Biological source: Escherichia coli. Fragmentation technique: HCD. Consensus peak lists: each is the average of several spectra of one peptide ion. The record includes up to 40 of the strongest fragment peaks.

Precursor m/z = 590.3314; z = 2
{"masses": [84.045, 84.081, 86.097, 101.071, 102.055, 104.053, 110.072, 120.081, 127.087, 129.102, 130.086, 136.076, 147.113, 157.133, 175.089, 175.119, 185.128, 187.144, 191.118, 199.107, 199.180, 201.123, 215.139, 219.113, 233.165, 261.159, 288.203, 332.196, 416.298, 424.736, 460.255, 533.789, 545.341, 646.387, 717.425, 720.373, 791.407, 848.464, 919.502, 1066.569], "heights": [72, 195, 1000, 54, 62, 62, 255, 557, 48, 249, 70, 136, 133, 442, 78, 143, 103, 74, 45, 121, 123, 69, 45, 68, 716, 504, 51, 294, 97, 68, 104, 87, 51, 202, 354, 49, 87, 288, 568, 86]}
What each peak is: 147.113 is y1 +K, 416.298 is y3 +LR, 545.341 is y4 +E, 646.387 is y5 +T, 717.425 is y6 +A, 848.464 is y7 +M, 424.736 is y7++, 919.502 is y8 +A, 460.255 is y8++, 1066.569 is y9 +F, 533.789 is y9++, 261.159 is b2 +LF, 332.196 is b3 +A, 129.102 is y1-H2O, 130.086 is y1-NH3, 233.165 is a2, 191.118 is internal-FA-CO, 219.113 is internal-FA, 84.045 is imm(E-H2O), 84.081 is imm(K-NH3), 86.097 is imm(L/I), 102.055 is imm(E), 104.053 is imm(M), 120.081 is imm(F)
Potential peptides:
1. LFAMATELRK - 0.99
Mods: none; Chemical formula: C53H90N14O14S; Calculated monoisotopic mass: 1178.6482 Da; Matched intensity: 76%; Protein's organism: Escherichia coli; Residues whose order the peaks leave open: L8-R9